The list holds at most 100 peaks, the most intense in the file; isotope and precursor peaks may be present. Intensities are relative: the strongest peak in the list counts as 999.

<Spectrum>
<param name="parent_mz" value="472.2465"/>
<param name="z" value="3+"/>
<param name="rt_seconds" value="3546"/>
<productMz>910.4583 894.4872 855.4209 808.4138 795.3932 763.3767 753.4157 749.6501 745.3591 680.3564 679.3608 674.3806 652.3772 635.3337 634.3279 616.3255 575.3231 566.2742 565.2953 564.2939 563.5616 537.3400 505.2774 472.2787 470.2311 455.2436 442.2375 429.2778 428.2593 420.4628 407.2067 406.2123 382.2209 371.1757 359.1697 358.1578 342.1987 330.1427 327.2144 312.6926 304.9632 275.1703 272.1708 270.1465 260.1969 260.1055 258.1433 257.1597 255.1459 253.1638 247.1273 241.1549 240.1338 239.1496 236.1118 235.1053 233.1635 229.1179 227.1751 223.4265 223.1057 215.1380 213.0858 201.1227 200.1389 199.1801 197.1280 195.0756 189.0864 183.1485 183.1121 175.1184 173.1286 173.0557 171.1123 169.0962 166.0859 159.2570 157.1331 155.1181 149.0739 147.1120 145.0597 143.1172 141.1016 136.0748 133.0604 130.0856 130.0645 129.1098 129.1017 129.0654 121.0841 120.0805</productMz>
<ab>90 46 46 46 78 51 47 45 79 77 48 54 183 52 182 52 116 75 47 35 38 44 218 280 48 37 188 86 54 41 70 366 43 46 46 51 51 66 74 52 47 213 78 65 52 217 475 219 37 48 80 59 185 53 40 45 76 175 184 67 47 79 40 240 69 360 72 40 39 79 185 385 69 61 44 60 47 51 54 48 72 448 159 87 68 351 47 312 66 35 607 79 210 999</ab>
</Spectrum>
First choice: DGLRPLEEVMQK
Certainty: very strong, 99%
Monoisotopic mass: 1413.7286 Da
Precursor mass error: -7.7 ppm
Backbone bonds with an ion: 10 of 11
Source protein: tRNA-dihydrouridine(20) synthase [NAD(P)+]-like (Dus2, Q9D7B1)
Species: Mus musculus
Order not shown by the fragments: D1-G2
Fragment ions:
129.1017: y1-18
130.0856: y1-17
145.0597: a2
147.1120: y1
173.0557: b2
257.1597: y2-18
258.1433: a3
270.1465: b5(2+)
275.1703: y2
327.2144: internal GLR
358.1578: internal EEV
406.2123: y3
442.2375: b4
505.2774: y4
565.2953: y9(2+)
634.3279: y5
635.3337: y5+i
652.3772: b6
745.3591: y6-18
763.3767: y6
910.4583: b8

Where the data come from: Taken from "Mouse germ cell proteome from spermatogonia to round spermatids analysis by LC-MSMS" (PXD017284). Derived from Mus musculus. Sample details: material: male germ cells; fraction: fraction 1. Proteolysis: trypsin. Which instrument and fragmentation? Q Exactive HF and HCD.